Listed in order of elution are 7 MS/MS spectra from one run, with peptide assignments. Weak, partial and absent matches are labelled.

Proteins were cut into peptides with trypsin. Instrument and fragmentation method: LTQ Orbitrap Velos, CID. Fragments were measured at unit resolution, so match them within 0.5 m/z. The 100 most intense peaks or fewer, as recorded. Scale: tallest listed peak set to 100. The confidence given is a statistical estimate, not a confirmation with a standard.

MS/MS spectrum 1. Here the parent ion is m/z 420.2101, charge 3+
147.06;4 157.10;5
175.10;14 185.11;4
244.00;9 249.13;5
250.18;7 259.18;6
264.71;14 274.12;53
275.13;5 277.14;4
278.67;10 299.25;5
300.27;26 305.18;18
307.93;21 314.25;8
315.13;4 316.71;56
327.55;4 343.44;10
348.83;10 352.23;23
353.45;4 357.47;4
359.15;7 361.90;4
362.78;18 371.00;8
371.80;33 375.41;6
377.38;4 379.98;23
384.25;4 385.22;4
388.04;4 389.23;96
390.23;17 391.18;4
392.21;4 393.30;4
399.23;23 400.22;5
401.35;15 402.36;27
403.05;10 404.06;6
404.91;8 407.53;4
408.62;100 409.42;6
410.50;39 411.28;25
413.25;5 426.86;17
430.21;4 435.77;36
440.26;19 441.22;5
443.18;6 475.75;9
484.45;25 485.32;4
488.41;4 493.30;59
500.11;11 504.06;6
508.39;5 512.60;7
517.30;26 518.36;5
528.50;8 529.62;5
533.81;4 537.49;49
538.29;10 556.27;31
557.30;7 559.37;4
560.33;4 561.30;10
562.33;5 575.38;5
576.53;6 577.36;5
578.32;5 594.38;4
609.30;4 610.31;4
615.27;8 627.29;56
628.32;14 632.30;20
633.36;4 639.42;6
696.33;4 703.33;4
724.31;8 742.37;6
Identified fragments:
- y1 +R, 175.10
- y2 +V, 274.12
- y3 +D, 389.23
- y4 +Q, 517.30
- y5 +N(+0.98), 632.30
- y5++, 316.71
- y6 +A, 703.33
- y6++, 352.23
- y7++ +L, 408.62
- b4, 443.18
- b5 +L, 556.27
- b5++, 278.67
- b6 +A, 627.29
- b6++, 314.25
- b7 +N(+0.98), 742.37
- b7++, 371.80
- b8++ +Q, 435.77
- b9++ +D, 493.30
- y5-NH3, 615.27
- b6-H2O++, 305.18
- b7-H2O++, 362.78
- b8-H2O++, 426.86
- y3 13C, 390.23
- y4 13C, 518.36
- b5 13C, 557.30
- b6 13C, 628.32
- y5 13C, 633.36
Top hit: SFHALAN(+0.98)QDVR
Match probability: 95%

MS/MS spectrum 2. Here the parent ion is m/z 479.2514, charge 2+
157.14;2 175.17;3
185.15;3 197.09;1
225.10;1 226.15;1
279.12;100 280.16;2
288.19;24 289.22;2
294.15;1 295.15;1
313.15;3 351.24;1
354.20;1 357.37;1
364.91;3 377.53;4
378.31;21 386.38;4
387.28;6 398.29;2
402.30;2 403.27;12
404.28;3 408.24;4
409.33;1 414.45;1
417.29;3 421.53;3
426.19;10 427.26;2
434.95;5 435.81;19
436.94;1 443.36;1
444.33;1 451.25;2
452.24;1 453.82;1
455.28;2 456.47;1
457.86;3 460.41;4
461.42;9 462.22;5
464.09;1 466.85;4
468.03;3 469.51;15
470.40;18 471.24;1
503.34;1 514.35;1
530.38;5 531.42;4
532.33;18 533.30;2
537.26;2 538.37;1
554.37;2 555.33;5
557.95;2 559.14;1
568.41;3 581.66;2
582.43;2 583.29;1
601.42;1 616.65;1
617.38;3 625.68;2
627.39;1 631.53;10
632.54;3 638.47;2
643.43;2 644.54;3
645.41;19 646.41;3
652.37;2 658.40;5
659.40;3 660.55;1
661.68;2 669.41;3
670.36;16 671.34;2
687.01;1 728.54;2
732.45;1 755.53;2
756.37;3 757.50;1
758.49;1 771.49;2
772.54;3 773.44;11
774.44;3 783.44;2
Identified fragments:
- y1 +R, 175.17
- y2 +L, 288.19
- y3 +N(+0.98), 403.27
- y4 +E, 532.33
- y5 +L, 645.41
- y6 +Q, 773.44
- y6++, 387.28
- y7++ +P, 435.81
- b2 +SP, 185.15
- b3 +Q, 313.15
- b4 +L, 426.19
- b5 +E, 555.33
- b6 +N(+0.98), 670.36
- y6-H2O++, 378.31
- b4-H2O, 408.24
- b5-H2O, 537.26
- b6-H2O, 652.37
- a4, 398.29
- prec-H2O++, 470.40
- y3 13C, 404.28
- b4-H2O 13C, 409.33
- b4 13C, 427.26
- y4 13C, 533.30
- y5 13C, 646.41
- b6 13C, 671.34
- y6 13C, 774.44
Top hit: SPQLEN(+0.98)LR
Match probability: 98%

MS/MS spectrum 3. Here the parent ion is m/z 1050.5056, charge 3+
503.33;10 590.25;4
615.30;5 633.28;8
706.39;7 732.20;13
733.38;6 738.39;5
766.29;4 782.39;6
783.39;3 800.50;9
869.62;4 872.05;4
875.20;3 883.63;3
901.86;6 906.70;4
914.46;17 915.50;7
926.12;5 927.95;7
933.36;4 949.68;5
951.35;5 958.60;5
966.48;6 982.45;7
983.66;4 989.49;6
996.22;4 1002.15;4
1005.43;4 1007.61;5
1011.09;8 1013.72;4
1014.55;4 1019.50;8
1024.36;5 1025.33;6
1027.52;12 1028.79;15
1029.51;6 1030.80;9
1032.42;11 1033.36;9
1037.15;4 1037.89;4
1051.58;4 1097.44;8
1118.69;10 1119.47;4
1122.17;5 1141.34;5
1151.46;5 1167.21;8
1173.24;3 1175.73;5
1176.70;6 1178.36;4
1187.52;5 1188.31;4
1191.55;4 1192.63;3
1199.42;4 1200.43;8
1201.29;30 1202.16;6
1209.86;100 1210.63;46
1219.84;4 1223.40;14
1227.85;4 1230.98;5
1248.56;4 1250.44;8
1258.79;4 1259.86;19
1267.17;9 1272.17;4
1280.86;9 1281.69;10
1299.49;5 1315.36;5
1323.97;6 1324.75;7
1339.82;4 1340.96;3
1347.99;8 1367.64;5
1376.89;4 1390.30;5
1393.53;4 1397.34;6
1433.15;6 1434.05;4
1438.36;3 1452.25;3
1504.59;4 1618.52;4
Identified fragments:
- y5, 503.33
- y6 +S, 590.25
- y8 +PL, 800.50
- y9 +N, 914.46
- y10 +I, 1027.52
- y23++, 1209.86
- y26++ +FEV, 1397.34
- b6, 633.28
- b7 +V, 732.20
- b12, 1299.49
- b21++, 1118.69
- b24++ +NPL, 1280.86
- b12-H2O, 1281.69
- y24-H2O++ or y24-NH3++, 1250.44
- b7 13C, 733.38
- y9 13C, 915.50
Top hit: AADVFEVPNDQLGQM(+15.99)AEAGYINPLSPSATK
Match probability: 90%

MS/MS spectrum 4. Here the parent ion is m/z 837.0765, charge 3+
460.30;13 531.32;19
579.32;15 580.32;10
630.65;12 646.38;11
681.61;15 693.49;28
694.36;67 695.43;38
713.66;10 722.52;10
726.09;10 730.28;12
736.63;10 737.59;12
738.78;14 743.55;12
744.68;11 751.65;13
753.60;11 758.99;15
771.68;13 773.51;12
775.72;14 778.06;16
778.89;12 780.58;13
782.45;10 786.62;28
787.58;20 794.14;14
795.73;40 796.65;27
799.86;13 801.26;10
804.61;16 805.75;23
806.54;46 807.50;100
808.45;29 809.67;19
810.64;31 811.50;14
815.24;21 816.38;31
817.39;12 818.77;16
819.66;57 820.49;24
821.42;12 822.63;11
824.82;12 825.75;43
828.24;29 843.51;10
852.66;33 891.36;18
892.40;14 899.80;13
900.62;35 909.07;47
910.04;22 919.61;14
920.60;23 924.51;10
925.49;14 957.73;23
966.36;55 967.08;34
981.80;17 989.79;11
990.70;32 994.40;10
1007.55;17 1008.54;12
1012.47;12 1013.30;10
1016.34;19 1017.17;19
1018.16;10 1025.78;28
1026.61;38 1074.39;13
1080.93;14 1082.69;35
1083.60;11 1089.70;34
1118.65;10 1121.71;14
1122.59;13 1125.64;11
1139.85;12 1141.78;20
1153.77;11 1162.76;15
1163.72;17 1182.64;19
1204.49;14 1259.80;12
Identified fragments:
- y4, 460.30
- y5 +A, 531.32
- y6 +Y, 694.36
- y7 +I, 807.50
- y8 +I, 920.60
- y9 +S, 1007.55
- y10 +N, 1121.71
- y17++, 966.36
- y20++ +M(+15.99)FV, 1162.76
- b5, 579.32
- b14++, 795.73
- b18++, 1025.78
- y6 13C, 695.43
- y7 13C, 808.45
- y9 13C, 1008.54
Top hit: NAM(+15.99)FVPHYNLNANSIIYALN(+0.98)GR
Match probability: 75%

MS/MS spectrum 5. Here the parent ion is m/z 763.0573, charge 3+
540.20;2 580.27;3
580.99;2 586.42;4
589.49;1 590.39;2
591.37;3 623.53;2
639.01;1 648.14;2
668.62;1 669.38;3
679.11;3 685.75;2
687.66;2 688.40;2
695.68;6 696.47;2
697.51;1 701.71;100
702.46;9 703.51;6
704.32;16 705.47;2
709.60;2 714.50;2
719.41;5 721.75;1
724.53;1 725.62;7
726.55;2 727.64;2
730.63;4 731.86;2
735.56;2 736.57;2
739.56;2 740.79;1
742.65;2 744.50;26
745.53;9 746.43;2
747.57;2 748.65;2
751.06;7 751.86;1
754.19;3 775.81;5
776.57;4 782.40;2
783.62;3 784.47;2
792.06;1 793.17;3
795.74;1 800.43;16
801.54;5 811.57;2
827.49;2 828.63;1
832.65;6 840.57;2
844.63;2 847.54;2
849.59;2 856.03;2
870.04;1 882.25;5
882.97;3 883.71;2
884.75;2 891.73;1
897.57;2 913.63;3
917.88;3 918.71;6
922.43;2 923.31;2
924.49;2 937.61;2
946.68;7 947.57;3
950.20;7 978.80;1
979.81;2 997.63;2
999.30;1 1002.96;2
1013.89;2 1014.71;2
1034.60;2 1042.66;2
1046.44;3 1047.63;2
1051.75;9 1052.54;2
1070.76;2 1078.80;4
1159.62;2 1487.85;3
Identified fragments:
- y7, 800.43
- y8 +I, 913.63
- b6, 590.39
- b10, 1046.44
- b14, 1487.85
- b14++, 744.50
- y7-H2O, 782.40
- y7 13C, 801.54
- b10 13C, 1047.63
Top hit: NFLAGSQDNVISQIPSQVQEL
Match probability: 90%

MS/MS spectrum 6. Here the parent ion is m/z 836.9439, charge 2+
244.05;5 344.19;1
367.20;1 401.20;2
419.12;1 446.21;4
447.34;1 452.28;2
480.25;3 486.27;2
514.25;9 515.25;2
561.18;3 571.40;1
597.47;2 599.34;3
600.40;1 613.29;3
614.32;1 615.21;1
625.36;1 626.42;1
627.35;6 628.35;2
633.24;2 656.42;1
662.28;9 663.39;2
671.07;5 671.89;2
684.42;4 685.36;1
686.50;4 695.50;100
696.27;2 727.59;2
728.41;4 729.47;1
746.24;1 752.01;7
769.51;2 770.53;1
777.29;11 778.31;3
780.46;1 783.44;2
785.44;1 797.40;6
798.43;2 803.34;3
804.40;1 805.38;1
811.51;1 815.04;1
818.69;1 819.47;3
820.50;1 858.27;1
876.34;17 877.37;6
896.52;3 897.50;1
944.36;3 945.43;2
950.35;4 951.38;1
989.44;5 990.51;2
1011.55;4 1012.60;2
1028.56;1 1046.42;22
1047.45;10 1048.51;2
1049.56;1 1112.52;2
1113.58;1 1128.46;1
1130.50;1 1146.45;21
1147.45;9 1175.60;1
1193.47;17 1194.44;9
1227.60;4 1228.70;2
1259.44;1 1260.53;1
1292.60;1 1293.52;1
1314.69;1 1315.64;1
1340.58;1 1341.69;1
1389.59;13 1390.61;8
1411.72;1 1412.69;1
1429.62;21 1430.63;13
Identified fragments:
- y2 +PK, 244.05
- y4 +SD, 446.21
- y5 +N(+0.98), 561.18
- y6 +T, 662.28
- y7 +D, 777.29
- y8 +V, 876.34
- y9 +I, 989.44
- y10 +G, 1046.42
- y11 +F, 1193.47
- y11++, 597.47
- y13 +PV, 1389.59
- y13++, 695.50
- y14++ +I, 752.01
- b5, 480.25
- b6 +F, 627.35
- b7 +G, 684.42
- b8 +I, 797.40
- b9 +V, 896.52
- b10 +D, 1011.55
- b12 +TN(+0.98), 1227.60
- b14 +SD, 1429.62
- y9-H2O++, 486.27
- a6, 599.34
- y4 13C, 447.34
- b6 13C, 628.35
- y6 13C, 663.39
- b7 13C, 685.36
- y7 13C, 778.31
- b8 13C, 798.43
- y8 13C, 877.37
- b9 13C, 897.50
- y9 13C, 990.51
- b10 13C, 1012.60
- y10 13C, 1047.45
- y11 13C, 1194.44
- b12 13C, 1228.70
- y13 13C, 1390.61
- b14 13C, 1430.63
Top hit: LGIPVFGIVDTN(+0.98)SDPK
Match probability: 98%

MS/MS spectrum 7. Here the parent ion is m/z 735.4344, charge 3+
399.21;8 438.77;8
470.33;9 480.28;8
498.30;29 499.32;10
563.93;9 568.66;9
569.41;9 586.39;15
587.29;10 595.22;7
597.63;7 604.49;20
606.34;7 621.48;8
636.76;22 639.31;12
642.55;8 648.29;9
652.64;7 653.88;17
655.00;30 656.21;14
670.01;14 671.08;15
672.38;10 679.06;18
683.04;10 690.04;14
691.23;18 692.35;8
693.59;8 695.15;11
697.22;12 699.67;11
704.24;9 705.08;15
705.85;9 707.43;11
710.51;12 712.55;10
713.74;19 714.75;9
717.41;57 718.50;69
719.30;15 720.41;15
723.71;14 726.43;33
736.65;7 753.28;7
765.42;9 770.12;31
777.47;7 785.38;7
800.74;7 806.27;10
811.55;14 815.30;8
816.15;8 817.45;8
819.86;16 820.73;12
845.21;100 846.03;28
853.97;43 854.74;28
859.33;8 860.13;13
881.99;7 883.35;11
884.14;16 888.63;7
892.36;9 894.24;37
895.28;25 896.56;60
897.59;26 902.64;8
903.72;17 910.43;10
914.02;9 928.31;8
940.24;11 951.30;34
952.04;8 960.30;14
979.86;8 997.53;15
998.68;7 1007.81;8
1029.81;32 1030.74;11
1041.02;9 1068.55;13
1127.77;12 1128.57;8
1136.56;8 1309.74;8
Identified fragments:
- y5, 586.39
- y8 +PNV, 896.56
- y9 +T, 997.53
- y10 +A, 1068.55
- y16++, 853.97
- y17++ +V, 903.72
- y18++ +L, 960.30
- b4, 399.21
- b5 +V, 498.30
- b11, 1136.56
- b12++ +A, 604.49
- b13++ +T, 655.00
- b20++, 1029.81
- y16-H2O++, 845.21
- y18-H2O++, 951.30
- b5-H2O, 480.28
- b8-H2O, 777.47
- y4-NH3 or a5, 470.33
- b10 or y19-H2O++, 1007.81
- b5 13C, 499.32
- y8 13C, 897.59
- y9 13C, 998.68
Top hit: N(+0.98)GILVPVTVIEATPNVVLQVK
Match probability: 95%